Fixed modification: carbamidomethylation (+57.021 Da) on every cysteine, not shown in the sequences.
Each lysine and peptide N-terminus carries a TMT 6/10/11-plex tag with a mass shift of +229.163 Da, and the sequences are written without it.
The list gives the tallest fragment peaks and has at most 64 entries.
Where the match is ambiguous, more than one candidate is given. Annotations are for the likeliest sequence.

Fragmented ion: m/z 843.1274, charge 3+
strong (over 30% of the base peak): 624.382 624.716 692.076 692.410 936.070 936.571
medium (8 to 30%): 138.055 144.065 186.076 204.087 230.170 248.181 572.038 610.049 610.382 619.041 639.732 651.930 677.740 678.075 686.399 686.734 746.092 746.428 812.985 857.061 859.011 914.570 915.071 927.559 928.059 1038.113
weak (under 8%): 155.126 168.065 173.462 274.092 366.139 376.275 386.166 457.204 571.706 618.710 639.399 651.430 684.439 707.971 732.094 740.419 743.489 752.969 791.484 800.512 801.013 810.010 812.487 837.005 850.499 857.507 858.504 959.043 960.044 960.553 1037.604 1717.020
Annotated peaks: 138.055 -> ox HexNAc fragment, 144.065 -> ox HexNAc fragment, 168.065 -> ox HexNAc-2H2O, 186.076 -> ox HexNAc-H2O, 204.087 -> ox HexNAc, 230.170 -> intact tag, 366.139 -> ox HexHexNAc, 376.275 -> y1, 618.710 -> Y1 3+, 619.041 -> Y1 3+ isotope, 624.382 -> y3, 686.399 -> Y2 3+, 686.734 -> Y2 3+ isotope, 740.419 -> Y3 3+, 927.559 -> Y1 2+, 928.059 -> Y1 2+ isotope
Sequence: LKNVNFTK with an N-glycan of about 876 Da, composition not settled, 90%
Measured neutral mass: 2526.360 Da

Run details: Sampled organism(s): Homo sapiens. Sample details: material: sperm from semen; clinical group: normal. Protease for the digest: trypsin. Measured on Orbitrap Fusion (HCD).